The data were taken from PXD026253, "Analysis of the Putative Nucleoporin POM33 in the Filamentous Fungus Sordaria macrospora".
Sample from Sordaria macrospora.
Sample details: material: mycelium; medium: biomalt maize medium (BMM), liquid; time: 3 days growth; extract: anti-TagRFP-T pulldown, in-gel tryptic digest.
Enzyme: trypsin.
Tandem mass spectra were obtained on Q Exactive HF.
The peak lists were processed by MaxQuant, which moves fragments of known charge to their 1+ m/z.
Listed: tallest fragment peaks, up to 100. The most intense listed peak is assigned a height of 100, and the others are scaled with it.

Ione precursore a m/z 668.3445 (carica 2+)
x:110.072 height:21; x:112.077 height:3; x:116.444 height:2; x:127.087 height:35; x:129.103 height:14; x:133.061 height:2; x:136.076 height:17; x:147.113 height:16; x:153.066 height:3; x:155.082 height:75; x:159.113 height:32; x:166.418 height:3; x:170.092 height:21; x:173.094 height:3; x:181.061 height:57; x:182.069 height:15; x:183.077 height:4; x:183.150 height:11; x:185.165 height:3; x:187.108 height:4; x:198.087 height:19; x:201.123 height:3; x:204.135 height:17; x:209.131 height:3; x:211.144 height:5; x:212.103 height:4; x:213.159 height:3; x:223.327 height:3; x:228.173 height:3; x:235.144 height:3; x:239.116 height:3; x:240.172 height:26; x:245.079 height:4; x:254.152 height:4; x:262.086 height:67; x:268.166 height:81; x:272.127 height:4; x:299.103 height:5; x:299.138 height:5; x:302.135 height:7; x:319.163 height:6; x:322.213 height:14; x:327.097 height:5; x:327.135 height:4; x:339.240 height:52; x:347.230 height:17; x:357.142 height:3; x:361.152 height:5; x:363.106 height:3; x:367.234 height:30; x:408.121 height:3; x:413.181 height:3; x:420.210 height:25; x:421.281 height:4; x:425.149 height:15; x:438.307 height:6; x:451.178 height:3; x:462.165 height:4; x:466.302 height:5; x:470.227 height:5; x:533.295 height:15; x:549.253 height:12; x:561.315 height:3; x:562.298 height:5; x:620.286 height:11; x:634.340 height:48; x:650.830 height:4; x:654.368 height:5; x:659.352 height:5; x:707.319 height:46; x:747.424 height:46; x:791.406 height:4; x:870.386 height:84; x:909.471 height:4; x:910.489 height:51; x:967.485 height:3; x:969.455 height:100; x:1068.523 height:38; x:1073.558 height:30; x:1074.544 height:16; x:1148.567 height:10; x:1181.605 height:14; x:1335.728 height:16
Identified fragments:
969.455: y(9)
870.386: y(8)
268.166: b(3)
155.082: b(2)
339.240: a(4)
707.319: y(7)
1068.523: y(10)
127.087: a(2)
367.234: b(4)
240.172: a(3)
420.210: y(4)
204.135: y(2)
136.076: immonium Y
147.113: y(1)
1181.605: y(11)
129.103: y(1)-H2O
549.253: y(5)
183.150: int. PL-CO
620.286: y(6)
302.135: y(3)-NH3
319.163: y(3)
438.307: a(5)
466.302: b(5)
211.144: int. PL
187.108: y(2)-NH3
213.159: int. LV
185.165: int. LV-CO
Proposed peptides:
#1 GPLVVYSAETDGK, 0.99
Theoretical neutral mass: 1334.6718 Da
Mass error: +2.0 ppm
Share of listed intensity explained: 53%
Bonds covered: 11 of 12
Taxon: Sordaria macrospora